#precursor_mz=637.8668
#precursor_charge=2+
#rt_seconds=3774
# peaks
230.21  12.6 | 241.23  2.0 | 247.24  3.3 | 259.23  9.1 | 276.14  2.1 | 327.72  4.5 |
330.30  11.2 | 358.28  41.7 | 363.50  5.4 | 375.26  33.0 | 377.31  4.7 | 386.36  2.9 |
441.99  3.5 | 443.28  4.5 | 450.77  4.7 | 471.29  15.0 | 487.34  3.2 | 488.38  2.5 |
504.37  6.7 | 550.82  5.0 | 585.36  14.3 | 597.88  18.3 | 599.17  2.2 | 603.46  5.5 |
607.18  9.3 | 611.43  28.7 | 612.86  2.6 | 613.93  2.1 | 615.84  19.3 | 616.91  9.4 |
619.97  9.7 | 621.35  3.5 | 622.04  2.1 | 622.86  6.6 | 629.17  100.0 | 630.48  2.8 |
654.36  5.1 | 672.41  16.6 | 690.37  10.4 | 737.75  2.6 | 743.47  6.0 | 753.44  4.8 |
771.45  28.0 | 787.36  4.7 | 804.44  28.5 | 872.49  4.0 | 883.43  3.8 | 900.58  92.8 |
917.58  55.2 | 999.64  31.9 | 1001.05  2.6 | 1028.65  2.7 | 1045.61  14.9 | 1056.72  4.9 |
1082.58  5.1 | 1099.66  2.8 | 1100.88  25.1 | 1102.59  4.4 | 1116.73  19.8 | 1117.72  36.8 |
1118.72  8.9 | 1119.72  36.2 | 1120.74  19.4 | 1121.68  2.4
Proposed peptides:
  (+229.16)-QLNSVEVTR (confidence 0.99)
Mods: a TMT 6/10/11-plex tag on the N-terminus
Molecular formula: C51[13C]4H96N15[15N]O18
Calculated monoisotopic mass: 1273.7193 Da
Precursor mass error: -0.2 ppm
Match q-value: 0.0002
Protein match: Dynein heavy chain 2 (PAPYR_7518, A0ABQ8UCZ1)
Observed mass: 1273.719 Da
Order taken from the database: T8-R9
What each peak is:
- 276.14: y2
- 375.26: y3
- 504.37: y4
- 603.46: y5
- 690.37: y6
- 804.44: y7
- 917.58: y8
- 358.28: b1
- 471.29: b2
- 585.36: b3
- 672.41: b4
- 771.45: b5
- 900.58: b6
- 999.64: b7
- 259.23: y2-17
- 487.34: y4-17
- 787.36: y7-17
- 654.36: b4-18
- 753.44: b5-18
- 883.43: b6-17
- 1082.58: b8-18
- 330.30: a1
- 443.28: a2
- 743.47: a5
- 872.49: a6
- 629.17: prec-18^2

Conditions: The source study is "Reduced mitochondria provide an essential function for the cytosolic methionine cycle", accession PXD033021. The sample is from Paratrimastix pyriformis. Sample details: material: cells; tmt channels: differential centrifugation subcellular fractions (LOPIT). The peptides result from digestion with trypsin. Instrument = Orbitrap Fusion; fragmentation = CID. Expect fragment mass errors of up to 0.5 m/z.